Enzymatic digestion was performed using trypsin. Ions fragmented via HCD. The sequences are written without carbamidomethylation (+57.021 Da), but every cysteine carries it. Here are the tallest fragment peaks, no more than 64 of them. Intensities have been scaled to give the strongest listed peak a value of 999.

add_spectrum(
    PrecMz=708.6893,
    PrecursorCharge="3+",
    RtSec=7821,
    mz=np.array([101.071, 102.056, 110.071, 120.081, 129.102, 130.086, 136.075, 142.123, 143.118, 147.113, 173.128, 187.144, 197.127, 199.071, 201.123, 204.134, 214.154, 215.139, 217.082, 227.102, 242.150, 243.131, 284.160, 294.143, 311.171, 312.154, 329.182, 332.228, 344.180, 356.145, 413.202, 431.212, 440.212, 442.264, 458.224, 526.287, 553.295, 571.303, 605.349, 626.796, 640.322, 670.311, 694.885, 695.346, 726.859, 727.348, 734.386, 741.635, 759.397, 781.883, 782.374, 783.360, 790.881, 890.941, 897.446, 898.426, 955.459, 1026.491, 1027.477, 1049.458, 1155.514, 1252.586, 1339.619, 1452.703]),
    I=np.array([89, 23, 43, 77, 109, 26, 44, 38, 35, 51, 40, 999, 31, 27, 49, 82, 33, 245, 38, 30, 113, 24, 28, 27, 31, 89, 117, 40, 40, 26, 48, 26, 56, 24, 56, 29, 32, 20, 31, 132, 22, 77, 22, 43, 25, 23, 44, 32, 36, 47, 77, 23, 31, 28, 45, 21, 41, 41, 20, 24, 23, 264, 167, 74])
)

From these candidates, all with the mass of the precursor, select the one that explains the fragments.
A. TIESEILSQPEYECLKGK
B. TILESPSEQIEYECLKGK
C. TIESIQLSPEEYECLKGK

The answer is C, TIESIQLSPEEYECLKGK. Matched b and y ions: 12 for A, 10 for B and 19 for C.

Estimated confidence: confident, 99%
Fragment annotation: 101.071 immonium Q, 102.056 immonium E, 129.102 y1-H2O, 130.086 y1-NH3, 136.075 immonium Y, 147.113 y1, 173.128 int SI-CO, 187.144 a2, 197.127 b2-H2O, 199.071 int ES-H2O, 201.123 int SI, 204.134 y2, 214.154 int IQ-CO, 215.139 b2, 217.082 int ES, 227.102 int PE, 242.150 int IQ, 243.131 int IE, 311.171 int SIQ-H2O, 329.182 int SIQ, 332.228 y3, 344.180 b3, 356.145 int PEE, 413.202 b4-H2O, 431.212 b4, 442.264 int SIQL, 458.224 int ESIQ, 526.287 b5-H2O, 605.349 y5, 626.796 y10 2+, 670.311 y11 2+, 726.859 y12 2+, 734.386 y6, 781.883 y13-H2O 2+, 782.374 y13-NH3 2+, 790.881 y13 2+, 890.941 y15 2+, 897.446 y7, 955.459 y16 2+, 1026.491 y8, 1252.586 y10, 1339.619 y11, 1452.703 y12